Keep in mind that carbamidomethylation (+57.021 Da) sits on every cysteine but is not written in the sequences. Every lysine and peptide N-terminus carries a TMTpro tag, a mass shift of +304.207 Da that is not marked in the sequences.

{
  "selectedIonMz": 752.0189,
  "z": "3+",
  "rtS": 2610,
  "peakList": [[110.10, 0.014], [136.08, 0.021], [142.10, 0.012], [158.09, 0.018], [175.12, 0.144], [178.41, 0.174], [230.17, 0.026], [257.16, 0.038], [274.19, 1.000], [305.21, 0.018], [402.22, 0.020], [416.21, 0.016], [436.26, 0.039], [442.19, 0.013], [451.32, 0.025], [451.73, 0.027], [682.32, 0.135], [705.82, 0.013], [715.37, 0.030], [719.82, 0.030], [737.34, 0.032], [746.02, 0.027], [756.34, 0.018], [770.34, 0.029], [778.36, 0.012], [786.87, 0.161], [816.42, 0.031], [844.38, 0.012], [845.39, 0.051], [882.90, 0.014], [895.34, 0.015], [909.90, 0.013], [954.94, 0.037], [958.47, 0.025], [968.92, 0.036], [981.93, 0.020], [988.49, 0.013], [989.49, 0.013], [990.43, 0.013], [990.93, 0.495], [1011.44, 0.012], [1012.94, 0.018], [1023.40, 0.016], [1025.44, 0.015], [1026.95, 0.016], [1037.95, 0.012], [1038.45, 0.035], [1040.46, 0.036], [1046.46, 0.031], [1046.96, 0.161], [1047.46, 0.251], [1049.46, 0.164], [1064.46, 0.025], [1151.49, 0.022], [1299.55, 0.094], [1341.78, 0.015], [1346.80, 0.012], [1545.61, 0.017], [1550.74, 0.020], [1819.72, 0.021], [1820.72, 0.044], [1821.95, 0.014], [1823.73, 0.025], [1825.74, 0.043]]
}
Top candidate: MMDYLQGSGETPQTDVR and a sodium ion in place of a proton (+21.982 Da), position not fixed by the fragments
P(correct): 0.90
Alternative assignments: none close
Explained peaks: y1 at 175.12; y2 at 274.19; y6 at 715.37; y7 at 816.42; y14++ at 786.87; y15++ at 844.38; y16++ at 909.90; b1 at 436.26; b3 at 682.32; b4 at 845.39; b5 at 958.47; y1-NH3 at 158.09; y2-NH3 at 257.16; y11-NH3 at 1151.49; p-H2O+++ at 746.02; internal PQTD at 442.19; immonium Y at 136.08; cleaved tag at 305.21

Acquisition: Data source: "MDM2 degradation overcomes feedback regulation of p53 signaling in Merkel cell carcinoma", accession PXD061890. Organism(s): Homo sapiens. Digestion protease: trypsin. The fragmentation method was HCD, and the measurements were made on Orbitrap Fusion Lumos.